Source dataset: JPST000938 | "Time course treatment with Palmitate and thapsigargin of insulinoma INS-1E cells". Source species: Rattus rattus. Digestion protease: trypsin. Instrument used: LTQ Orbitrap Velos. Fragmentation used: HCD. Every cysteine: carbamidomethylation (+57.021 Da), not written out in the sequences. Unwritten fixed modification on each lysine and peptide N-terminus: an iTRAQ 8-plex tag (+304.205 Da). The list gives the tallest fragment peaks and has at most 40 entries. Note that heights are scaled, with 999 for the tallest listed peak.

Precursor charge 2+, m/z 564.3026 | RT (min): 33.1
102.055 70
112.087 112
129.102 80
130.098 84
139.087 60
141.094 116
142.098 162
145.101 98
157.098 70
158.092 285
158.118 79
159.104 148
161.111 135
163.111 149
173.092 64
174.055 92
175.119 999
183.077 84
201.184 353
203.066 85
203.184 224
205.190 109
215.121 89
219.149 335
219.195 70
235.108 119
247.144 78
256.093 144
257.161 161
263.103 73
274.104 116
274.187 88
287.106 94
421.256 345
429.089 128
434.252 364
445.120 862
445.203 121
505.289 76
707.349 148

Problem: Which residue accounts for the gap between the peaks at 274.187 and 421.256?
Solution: gap=147.069; residue=phenylalanine (F); residue mass=147.068

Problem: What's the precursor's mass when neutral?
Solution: In daltons, 1126.591, from (m/z − 1.00728) × 2.

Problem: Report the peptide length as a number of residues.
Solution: Length: 7 residues.

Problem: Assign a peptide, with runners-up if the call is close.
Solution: {"EASDFVR": 0.99}

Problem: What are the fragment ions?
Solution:
- y1, 175.119
- b1, 434.252
- y3, 421.256
- y1-NH3, 158.092
- y2-NH3, 257.161
- b4, 707.349
- internal ASD-H2O, 256.093
- internal ASD, 274.104
- imm R-NH3, 112.087
- y2, 274.187
- b2, 505.289
- imm E, 102.055

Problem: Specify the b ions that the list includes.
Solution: b1, b2 and b4.